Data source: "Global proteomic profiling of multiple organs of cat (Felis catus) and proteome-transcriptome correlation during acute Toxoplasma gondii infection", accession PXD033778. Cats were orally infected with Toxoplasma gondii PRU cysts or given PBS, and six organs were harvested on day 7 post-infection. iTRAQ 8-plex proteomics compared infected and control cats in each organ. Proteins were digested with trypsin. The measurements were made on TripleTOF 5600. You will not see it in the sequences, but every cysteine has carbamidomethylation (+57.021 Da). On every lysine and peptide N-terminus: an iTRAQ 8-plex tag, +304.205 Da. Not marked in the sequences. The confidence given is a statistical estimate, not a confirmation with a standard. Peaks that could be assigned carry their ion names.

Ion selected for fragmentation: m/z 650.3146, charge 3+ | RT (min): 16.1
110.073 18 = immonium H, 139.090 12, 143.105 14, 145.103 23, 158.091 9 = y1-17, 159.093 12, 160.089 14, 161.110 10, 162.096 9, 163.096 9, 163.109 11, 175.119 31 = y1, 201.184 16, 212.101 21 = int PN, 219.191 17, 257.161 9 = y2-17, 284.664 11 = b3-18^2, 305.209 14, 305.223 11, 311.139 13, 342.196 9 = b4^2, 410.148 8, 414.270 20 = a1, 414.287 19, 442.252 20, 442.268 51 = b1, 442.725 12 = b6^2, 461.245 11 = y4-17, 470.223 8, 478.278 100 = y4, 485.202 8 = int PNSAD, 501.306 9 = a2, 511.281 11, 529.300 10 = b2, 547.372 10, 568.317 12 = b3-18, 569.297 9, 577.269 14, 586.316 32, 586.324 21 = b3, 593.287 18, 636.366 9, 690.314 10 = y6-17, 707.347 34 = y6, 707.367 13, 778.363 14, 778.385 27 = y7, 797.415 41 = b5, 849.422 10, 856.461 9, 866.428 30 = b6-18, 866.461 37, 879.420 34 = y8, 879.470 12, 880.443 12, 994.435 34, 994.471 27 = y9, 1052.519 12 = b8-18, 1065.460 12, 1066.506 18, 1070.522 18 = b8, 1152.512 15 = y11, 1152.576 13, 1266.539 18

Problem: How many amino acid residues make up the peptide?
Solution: Residues: 16.

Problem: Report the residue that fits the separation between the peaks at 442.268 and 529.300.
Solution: The difference is 87.032, which corresponds to serine (S), residue mass 87.032.

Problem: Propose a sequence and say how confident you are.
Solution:
  HSGPNSADTANDGFVR, 99%